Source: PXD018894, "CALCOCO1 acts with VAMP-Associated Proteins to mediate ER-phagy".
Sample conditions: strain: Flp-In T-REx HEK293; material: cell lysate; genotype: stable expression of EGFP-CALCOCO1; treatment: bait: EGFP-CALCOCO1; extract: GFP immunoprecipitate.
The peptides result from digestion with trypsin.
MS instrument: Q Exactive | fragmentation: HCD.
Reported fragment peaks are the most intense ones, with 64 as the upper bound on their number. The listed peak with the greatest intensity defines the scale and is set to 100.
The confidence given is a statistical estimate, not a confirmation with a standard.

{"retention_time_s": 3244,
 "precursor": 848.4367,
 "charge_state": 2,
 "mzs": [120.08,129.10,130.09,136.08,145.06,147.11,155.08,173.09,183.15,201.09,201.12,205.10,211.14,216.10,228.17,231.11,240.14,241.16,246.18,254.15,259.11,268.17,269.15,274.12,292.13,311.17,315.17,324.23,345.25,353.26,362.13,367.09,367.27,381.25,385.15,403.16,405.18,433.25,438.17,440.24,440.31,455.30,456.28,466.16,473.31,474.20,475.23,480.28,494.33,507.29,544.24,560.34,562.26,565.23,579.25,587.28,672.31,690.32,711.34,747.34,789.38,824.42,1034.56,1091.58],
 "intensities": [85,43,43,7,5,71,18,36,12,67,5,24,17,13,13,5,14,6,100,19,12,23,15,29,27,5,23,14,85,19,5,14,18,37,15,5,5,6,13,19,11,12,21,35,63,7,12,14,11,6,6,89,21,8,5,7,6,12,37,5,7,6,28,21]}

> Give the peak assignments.
120.08 is F immonium, 129.10 is y1-H2O+, 130.09 is y1-NH3+, 145.06 is internal GS, 147.11 is y1+, 155.08 is internal GP, 173.09 is a2+, 183.15 is internal PL-CO, 201.09 is b2+, 201.12 is internal SL, 205.10 is internal FG, 211.14 is internal PL, 216.10 is internal SQ, 228.17 is y2-H2O+, 246.18 is y2+, 268.17 is internal LGP, 274.12 is internal FGS-H2O, 292.13 is internal FGS, 315.17 is internal SQV, 324.23 is internal PLL, 345.25 is y3+, 367.09 is internal C(+47.98)SQ, 381.25 is internal LGPL, 405.18 is b4+, 455.30 is y4-H2O+, 456.28 is y4-NH3+, 466.16 is internal C(+47.98)SQV, 473.31 is y4+, 474.20 is b5-H2O+, 475.23 is internal PLLC(+47.98), 560.34 is y5+, 562.26 is internal PLLC(+47.98)S, 587.28 is b6-H2O+, 690.32 is internal PLLC(+47.98)SQ, 711.34 is y6+, 824.42 is y7+, 1034.56 is y9+, 1091.58 is y10+

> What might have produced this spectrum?
AEFGSLGPLLC(+47.98)SQVVK
Confidence in the match: 90%
Competing matches: none in contention

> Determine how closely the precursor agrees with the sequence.
Error in ppm: +2.3 (calculated m/z 848.4347).

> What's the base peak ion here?
At m/z 246.18 the ion is y2+, which denotes the last 2 residues (VK), charge 1+.

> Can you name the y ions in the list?
y1, y2, y3, y4, y5, y6, y7, y9 and y10.